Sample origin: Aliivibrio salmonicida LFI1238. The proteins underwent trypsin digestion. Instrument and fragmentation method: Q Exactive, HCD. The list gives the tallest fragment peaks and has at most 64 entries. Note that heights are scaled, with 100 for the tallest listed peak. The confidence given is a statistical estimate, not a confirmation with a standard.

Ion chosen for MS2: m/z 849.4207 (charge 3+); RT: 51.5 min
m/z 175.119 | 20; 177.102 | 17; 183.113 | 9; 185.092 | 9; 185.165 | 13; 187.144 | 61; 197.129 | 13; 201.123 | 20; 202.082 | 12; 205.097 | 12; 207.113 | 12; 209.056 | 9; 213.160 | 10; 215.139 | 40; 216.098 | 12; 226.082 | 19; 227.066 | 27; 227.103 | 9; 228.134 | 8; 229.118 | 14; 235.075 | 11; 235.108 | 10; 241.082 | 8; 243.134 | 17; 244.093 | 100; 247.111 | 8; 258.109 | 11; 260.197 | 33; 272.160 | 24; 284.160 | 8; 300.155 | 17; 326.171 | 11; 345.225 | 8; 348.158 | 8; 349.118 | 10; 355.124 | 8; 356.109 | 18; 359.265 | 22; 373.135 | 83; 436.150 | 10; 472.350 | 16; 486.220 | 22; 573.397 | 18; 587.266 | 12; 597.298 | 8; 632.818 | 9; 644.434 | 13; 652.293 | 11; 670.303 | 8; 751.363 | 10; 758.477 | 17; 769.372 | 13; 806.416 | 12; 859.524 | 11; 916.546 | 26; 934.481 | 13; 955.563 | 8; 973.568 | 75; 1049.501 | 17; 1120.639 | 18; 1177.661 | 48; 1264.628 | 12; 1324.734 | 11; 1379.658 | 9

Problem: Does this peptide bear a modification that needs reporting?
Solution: Yes, the peptide is modified: oxidation on M8.

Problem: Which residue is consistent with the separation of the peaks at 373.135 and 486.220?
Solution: Difference 113.085, in line with leucine or isoleucine (L/I) (residue mass 113.084).

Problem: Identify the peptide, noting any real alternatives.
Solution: DQELTTVM[Oxidation]SNSFGFGGTNATLVIK (secure)

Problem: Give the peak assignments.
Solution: [(177.10, "int(FG-CO)"), (183.11, "int(TV-H2O)"), (185.17, "int(LV-CO)"), (187.14, "int(LT-CO)"), (197.13, "int(LT-H2O)"), (201.12, "int(TV)"), (202.08, "int(SN)"), (205.10, "int(FG)"), (207.11, "int(SF-CO)"), (213.16, "int(LV)"), (215.14, "int(LT)"), (216.10, "a2"), (226.08, "b2-H2O"), (227.07, "b2-NH3"), (235.08, "int(M[Oxidation]S)"), (235.11, "int(SF)"), (243.13, "int(EL)"), (244.09, "b2"), (247.11, "int(VM[Oxidation])"), (258.11, "int(QE)"), (260.20, "y2"), (348.16, "int(TVM[Oxidation])"), (349.12, "int(M[Oxidation]SN)"), (355.12, "b3-H2O"), (356.11, "b3-NH3"), (359.27, "y3"), (373.14, "b3"), (436.15, "int(M[Oxidation]SNS)"), (472.35, "y4"), (486.22, "b4"), (573.40, "y5"), (587.27, "b5"), (644.43, "y6"), (670.30, "b6-H2O"), (758.48, "y7"), (769.37, "b7-H2O"), (859.52, "y8"), (916.55, "y9"), (955.56, "y10-H2O"), (973.57, "y10"), (1120.64, "y11"), (1177.66, "y12"), (1324.73, "y13")]

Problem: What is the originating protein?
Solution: 3-oxoacyl-[acyl-carrier-protein] synthase 1 (fabB, B6EIW2), residues 376 to 399.

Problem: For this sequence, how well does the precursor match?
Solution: theoretical_mz=849.4196; error=+1.3 ppm.

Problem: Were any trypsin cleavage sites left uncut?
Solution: No missed sites.